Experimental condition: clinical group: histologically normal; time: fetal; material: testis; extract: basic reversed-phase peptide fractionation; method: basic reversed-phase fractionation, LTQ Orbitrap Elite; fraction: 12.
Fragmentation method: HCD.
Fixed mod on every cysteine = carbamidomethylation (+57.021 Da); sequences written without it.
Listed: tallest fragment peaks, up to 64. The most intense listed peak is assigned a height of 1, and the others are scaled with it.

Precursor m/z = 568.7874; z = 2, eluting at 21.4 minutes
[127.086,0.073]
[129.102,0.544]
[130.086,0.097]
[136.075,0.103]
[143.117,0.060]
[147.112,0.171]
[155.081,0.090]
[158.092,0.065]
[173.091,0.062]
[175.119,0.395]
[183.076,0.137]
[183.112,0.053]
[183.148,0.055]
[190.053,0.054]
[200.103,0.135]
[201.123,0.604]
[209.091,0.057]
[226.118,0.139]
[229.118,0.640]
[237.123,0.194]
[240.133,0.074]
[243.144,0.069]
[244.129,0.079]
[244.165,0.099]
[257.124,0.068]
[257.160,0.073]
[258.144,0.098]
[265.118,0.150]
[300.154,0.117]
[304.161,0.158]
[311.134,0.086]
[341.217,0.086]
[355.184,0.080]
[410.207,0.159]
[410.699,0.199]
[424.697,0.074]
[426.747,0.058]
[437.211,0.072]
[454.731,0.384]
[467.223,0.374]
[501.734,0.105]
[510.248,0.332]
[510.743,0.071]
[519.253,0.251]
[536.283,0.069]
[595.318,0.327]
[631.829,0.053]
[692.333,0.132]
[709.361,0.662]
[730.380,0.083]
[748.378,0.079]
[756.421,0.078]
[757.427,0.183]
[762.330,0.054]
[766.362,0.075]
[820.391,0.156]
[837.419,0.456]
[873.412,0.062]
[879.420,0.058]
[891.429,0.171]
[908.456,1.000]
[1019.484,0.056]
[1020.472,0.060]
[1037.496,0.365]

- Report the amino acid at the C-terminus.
  The residue is arginine (R).

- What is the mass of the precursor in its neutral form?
  By the relation M = (m/z − 1.00728) × 2, M is 1135.560 Da.

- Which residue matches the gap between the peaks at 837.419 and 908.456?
  The spacing of 71.037 matches alanine (A), whose residue mass is 71.037.

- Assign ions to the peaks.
  175.119 y(1), 304.161 y(2), 467.223 y(3), 595.318 y(4), 709.361 y(5), 355.184 y(5)++, 837.419 y(6), 908.456 y(7), 454.731 y(7)++, 1037.496 y(8), 519.253 y(8)++, 229.118 b(2), 300.154 b(3), 158.092 y(1)-NH3, 692.333 y(5)-NH3, 820.391 y(6)-NH3, 410.699 y(6)-NH3++, 891.429 y(7)-NH3, 1019.484 y(8)-H2O, 1020.472 y(8)-NH3, 510.248 y(8)-H2O++, 510.743 y(8)-NH3++, 201.123 a(2), 200.103 internal AQ, 243.144 internal NK, 136.075 Y immonium

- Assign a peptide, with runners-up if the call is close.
  VEAQNKYER [confident]

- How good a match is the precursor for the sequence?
  The m/z should be 568.7884 in theory, so the error is -1.7 ppm.